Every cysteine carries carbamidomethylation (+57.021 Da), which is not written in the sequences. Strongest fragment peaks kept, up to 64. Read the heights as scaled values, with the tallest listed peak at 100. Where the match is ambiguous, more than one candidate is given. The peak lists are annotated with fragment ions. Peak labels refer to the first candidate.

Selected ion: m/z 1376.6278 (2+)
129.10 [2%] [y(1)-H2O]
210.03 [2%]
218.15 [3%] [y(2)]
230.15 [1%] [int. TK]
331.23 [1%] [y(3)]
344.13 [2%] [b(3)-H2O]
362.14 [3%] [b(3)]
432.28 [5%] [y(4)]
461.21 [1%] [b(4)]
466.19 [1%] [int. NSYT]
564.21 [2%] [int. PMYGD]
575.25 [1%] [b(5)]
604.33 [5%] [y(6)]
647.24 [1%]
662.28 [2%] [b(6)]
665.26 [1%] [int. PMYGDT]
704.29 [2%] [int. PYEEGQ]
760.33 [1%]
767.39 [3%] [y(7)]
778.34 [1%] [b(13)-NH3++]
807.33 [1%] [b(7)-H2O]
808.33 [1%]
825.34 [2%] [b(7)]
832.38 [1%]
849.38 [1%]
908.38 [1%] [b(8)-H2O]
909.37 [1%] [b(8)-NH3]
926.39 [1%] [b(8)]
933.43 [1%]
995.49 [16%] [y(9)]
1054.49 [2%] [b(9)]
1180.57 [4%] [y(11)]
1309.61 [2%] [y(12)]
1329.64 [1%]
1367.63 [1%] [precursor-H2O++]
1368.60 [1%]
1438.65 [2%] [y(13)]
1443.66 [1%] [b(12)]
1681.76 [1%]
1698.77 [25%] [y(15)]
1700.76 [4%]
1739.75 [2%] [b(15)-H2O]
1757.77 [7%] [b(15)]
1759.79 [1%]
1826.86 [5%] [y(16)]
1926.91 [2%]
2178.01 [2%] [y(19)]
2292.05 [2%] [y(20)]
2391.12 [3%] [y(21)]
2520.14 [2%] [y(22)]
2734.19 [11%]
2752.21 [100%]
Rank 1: MTEVNSYTKPYEEGQPMYGDTIAK
Conf.: 0.99
Next best: nothing close
Mods: none; Calculated monoisotopic mass: 2751.2408 Da; Protein: Oxidoreductase, zincbinding dehydrogenase superfamily protein (ACA1_315630, L8GYF9); Protein positions: 59-82; Taxon: Acanthamoeba castellanii; Precursor neutral mass: 2751.241 Da; Order not shown by the fragments: M1-T2, P10-Y11, G14-Q15, P16-M17, G19-D20, A23-K24

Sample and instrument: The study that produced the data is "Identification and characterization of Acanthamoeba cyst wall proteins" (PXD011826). Sample: Acanthamoeba castellanii str. Neff. Peptides were generated by digestion with trypsin.